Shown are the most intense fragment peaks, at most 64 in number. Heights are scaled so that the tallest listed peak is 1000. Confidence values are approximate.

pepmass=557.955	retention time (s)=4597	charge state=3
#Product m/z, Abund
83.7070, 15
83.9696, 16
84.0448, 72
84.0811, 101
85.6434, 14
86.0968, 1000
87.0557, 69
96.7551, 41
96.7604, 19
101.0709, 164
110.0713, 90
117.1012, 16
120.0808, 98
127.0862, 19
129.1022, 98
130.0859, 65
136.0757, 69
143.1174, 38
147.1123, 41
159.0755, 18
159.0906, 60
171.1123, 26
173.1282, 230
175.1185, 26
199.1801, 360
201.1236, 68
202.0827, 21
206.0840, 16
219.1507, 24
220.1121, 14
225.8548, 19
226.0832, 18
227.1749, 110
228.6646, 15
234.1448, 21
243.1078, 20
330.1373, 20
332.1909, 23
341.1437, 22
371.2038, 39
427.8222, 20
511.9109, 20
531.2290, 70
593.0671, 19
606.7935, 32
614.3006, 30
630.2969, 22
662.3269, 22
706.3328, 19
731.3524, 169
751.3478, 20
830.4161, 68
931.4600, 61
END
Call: LLSNQNATVTVC(+57.02)HSK
Probability correct: 99%
Modifications: carbamidomethylation on C12
Chemical formula: C69H118N22O24S
Calculated monoisotopic mass: 1670.8410 Da
Peaks accounted for:
Imm-L/I 86.0968
a2 199.1801
int. LS-CO 173.1282
y6 731.3524
Imm-Q 101.0709
b2 227.1749
Imm-K-NH3 84.0811
y1-H2O 129.1022
Imm-H 110.0713
Imm-Q-NH3 84.0448
y4 531.2290
Imm-N 87.0557
int. LS 201.1236
y7 830.4161
y1-NH3 130.0859
y8 931.4600
y1 147.1123
y3 371.2038
y11-NH3++ 614.3006
y5 630.2969
int. SN 202.0827
y2 234.1448
int. SNQ 330.1373
int. NQ 243.1078

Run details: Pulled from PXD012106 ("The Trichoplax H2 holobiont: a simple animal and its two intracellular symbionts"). In terms of species, the sample is from Trichoplax sp. H2. Sample details: material: whole animals. Enzymatic digestion was performed using trypsin. Instrument = Q Exactive; fragmentation = HCD.